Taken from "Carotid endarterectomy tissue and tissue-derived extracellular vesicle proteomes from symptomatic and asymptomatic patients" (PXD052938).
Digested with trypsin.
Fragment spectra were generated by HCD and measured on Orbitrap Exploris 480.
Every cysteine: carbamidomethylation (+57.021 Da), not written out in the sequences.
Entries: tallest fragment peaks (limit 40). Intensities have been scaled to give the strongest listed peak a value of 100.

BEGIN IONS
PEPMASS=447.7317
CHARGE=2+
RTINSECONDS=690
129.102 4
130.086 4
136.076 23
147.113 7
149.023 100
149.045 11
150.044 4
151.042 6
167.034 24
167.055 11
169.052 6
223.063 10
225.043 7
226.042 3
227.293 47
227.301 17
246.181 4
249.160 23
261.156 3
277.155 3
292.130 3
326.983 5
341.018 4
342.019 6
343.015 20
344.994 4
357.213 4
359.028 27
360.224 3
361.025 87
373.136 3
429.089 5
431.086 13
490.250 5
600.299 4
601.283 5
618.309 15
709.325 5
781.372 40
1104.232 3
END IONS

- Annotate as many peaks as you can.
  y1-H2O 129.102
y1-NH3 130.086
immonium Y 136.076
y1 147.113
y2 246.181
a2 249.160
b2 277.155
y3-H2O 357.213
int(QDE) 373.136
y4 490.250
y5-H2O 600.299
y5-NH3 601.283
y5 618.309
y6 781.372

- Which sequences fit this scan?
  1. IYQDEVK (0.99)

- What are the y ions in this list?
  y1, y2, y4, y5 and y6.